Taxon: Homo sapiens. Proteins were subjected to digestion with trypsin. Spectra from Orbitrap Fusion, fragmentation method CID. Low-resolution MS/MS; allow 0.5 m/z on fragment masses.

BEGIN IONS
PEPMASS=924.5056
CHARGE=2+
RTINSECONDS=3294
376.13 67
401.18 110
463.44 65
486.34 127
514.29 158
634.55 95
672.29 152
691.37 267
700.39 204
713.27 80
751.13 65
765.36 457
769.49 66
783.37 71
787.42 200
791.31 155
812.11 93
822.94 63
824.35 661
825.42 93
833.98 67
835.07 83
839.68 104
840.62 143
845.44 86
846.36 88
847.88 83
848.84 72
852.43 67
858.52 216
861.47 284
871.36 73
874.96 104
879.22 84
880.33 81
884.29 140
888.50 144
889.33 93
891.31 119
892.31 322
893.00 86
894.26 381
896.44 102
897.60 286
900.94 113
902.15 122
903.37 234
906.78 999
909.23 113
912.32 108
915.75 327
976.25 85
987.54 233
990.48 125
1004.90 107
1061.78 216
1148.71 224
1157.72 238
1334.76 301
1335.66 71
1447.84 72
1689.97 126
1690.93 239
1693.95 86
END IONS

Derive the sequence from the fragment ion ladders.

From precursor m/z 924.5056 and charge 2+, the neutral mass comes to 1846.997 Da.

y ladder as read from the C-terminus, with water plus a proton (19.018) as the base:
y1 376.13: +357.11 = K(+229.16)
y2 463.44: +87.31 = S
y4 634.55: +171.11 = a mass that would fit G + N
y5 691.37: +56.82 = G
y? 861.47: +170.10 = a mass that would fit A + V, or G + L/I
y? 990.48: +129.01 = E
y? 1061.78: +71.30 = A
y? 1148.71: +86.93 = S
y? 1334.76: +186.05 = W
y? 1447.84: +113.08 = L/I
Delta mass, final y ion to intact peptide (MH+): 400.16 = a mass that would fit G + N, after taking off the terminal +229.16

b ladder (N-terminus first), start = proton (1.007):
b2 401.18: +400.17 = a mass that would fit G + N, after taking off the terminal +229.16
b3 514.29: +113.11 = L/I
b4 700.39: +186.10 = W
b5 787.42: +87.03 = S
b6 858.52: +71.10 = A
b7 987.54: +129.02 = E
b? 1157.72: +170.18 = a mass that would fit A + V, or G + L/I

From these steps alone: [gap 400.17]LWSAE[gap 170.18]G[gap 171.11]SK(tmt). Leu and Ile weigh the same, so both are written L.

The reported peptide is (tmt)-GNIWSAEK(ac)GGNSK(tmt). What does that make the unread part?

(tmt)-GN weighs 400.227, for the gap of 400.17.
K(ac) weighs 170.106, for the gap of 170.18.
GN weighs 171.064, for the gap of 171.11.
Calculated mass 1846.994 Da; observed 1846.997 Da.

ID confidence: confident, 99%
Marked peaks:
376.13: y1
401.18: b2
463.44: y2
486.34: a3
514.29: b3
634.55: y4
672.29: a4
691.37: y5
700.39: b4
769.49: b5-H2O
787.42: b5
840.62: b6-H2O
858.52: b6
861.47: y6
915.75: parent-H2O++
987.54: b7
990.48: y7
1061.78: y8
1148.71: y9
1157.72: b8
1334.76: y10
1335.66: y10 isotope
1447.84: y11